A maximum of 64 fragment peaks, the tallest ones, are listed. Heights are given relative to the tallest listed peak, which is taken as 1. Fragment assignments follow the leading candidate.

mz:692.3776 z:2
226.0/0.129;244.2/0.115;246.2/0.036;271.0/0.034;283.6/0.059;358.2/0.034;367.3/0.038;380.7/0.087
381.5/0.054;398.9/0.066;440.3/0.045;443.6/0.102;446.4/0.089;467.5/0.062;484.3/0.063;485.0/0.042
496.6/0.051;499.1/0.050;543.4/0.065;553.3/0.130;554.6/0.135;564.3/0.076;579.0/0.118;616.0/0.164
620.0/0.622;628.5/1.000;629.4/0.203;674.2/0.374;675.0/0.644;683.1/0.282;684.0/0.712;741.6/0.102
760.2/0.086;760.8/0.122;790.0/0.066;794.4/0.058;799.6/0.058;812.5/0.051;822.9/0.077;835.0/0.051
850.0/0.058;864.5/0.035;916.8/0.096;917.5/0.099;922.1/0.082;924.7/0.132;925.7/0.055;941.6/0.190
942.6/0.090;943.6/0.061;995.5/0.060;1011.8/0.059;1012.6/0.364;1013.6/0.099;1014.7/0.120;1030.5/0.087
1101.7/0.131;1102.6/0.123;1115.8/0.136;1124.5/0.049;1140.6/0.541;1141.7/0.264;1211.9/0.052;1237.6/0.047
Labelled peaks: -
Putative peptide: none found
Measured neutral mass: 1382.741 Da

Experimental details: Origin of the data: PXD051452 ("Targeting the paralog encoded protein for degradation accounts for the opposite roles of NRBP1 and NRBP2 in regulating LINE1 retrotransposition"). Source organism: Homo sapiens. The sample: strain: MCF-7; material: cells; extract: immunoprecipitate, in-gel trypsin digest. Proteolysis: trypsin. Fragment masses are of low resolution, good to about 0.5 m/z.